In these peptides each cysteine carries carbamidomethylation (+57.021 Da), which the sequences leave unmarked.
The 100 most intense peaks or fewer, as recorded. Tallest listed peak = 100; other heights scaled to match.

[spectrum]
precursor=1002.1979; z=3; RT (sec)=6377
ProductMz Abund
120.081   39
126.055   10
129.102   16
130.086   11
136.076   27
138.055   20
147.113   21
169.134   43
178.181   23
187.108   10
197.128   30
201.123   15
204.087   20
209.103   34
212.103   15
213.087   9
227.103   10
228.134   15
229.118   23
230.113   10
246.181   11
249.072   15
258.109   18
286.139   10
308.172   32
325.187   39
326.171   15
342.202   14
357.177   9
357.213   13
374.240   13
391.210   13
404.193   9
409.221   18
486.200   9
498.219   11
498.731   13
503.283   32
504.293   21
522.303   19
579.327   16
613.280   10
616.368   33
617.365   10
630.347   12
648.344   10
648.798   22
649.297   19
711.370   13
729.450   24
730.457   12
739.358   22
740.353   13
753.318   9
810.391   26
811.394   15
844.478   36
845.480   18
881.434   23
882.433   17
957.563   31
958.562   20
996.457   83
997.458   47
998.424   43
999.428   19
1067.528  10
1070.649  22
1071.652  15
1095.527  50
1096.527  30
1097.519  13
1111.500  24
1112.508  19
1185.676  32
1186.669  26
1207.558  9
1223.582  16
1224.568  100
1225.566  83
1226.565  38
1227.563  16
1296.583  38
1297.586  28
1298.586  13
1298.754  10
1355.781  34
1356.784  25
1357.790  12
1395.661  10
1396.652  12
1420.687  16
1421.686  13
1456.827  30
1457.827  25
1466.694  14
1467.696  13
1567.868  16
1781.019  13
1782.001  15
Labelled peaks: y(1)-H2O at 129.10, y(1)-NH3 at 130.09, y(1) at 147.11, int. PV-CO at 169.13, int. PV at 197.13, int. VT at 201.12, b(2) at 209.10, int. QT-H2O at 212.10, int. Q(+0.98)P at 227.10, int. VQ at 228.13, int. VQ(+0.98) at 229.12, int. QT at 230.11, y(2) at 246.18, int. Q(+0.98)Q at 258.11, int. ADV at 286.14, b(3) at 308.17, int. PVQ at 325.19, int. VQ(+0.98)P at 326.17, int. LDL at 342.20, int. Q(+0.98)QV at 357.18, y(3)-NH3 at 357.21, y(3) at 374.24, b(4)-H2O at 391.21, b(4) at 409.22, b(10)²⁺ at 498.73, y(4) at 503.28, b(5)-H2O at 504.29, b(5) at 522.30, b(6) at 579.33, y(5) at 616.37, y(6) at 729.45, y(6) isotope at 730.46, b(7) at 739.36, b(8) at 810.39, b(8) isotope at 811.39, y(7) at 844.48, y(7) isotope at 845.48, b(9) at 881.43, b(9) isotope at 882.43, y(8) at 957.56, y(8) isotope at 958.56, b(10) at 996.46, b(10) isotope at 997.46, a(11) at 1067.53, y(9) at 1070.65, y(9) isotope at 1071.65, b(11) at 1095.53, b(11) isotope at 1096.53, y(10) at 1185.68, y(10) isotope at 1186.67, b(12) at 1224.57, b(12) isotope at 1225.57, b(12) 2nd isotope at 1226.57, b(12) 3rd isotope at 1227.56, y(11) at 1298.75, y(12) at 1355.78, y(12) isotope at 1356.78, y(12) 2nd isotope at 1357.79, b(14) at 1420.69, b(14) isotope at 1421.69, y(13) at 1456.83, y(13) isotope at 1457.83, y(14)-NH3 at 1567.87, y(16) at 1781.02
Peptide: AHVTLGCAADVQ(+0.98)PVQTGLDLLDILQ(+0.98)QVK, probability 0.95
Formula: C131H218N34O44S
Calculated monoisotopic mass: 3003.5587 Da
Precursor error: +4.4 ppm
Explained intensity: 72%
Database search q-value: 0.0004
Organism: Mus musculus
Neutral mass: 3003.572 Da

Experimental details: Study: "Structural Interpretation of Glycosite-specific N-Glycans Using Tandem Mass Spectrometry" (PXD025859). Sample conditions: organism: Mus musculus; material: brain; treatment: sialidase. Cleavage enzyme: trypsin. Precursors were fragmented using HCD; instrument: Orbitrap Fusion Lumos.